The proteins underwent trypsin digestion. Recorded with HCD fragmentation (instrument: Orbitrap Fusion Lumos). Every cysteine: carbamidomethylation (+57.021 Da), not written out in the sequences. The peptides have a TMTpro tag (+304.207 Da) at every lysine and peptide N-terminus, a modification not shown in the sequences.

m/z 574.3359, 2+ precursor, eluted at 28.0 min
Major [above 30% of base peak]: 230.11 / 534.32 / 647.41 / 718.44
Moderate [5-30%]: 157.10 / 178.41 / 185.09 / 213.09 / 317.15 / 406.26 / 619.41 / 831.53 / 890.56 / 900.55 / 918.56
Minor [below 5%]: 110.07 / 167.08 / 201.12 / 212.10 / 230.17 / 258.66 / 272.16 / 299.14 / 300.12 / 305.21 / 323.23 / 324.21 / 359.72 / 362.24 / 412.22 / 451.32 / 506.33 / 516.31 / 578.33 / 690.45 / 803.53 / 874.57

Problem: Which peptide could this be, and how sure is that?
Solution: TQIALSPN
Assignment confidence: secure

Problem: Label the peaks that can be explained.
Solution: 157.10 = int(SP-CO) | 167.08 = int(SP-H2O) | 185.09 = int(SP) | 201.12 = int(LS) | 212.10 = y2-H2O | 213.09 = y2-NH3 | 230.11 = y2 | 272.16 = int(ALS) | 299.14 = y3-H2O | 300.12 = y3-NH3 | 305.21 = intact tag | 317.15 = y3 | 406.26 = b1 | 412.22 = y4-H2O | 506.33 = a2 | 516.31 = b2-H2O | 534.32 = b2 | 619.41 = a3 | 647.41 = b3 | 690.45 = a4 | 718.44 = b4 | 803.53 = a5 | 831.53 = b5 | 890.56 = a6 | 900.55 = b6-H2O | 918.56 = b6

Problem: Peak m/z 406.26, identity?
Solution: m/z 406.26 is b1: the first residue (T), charge 1+.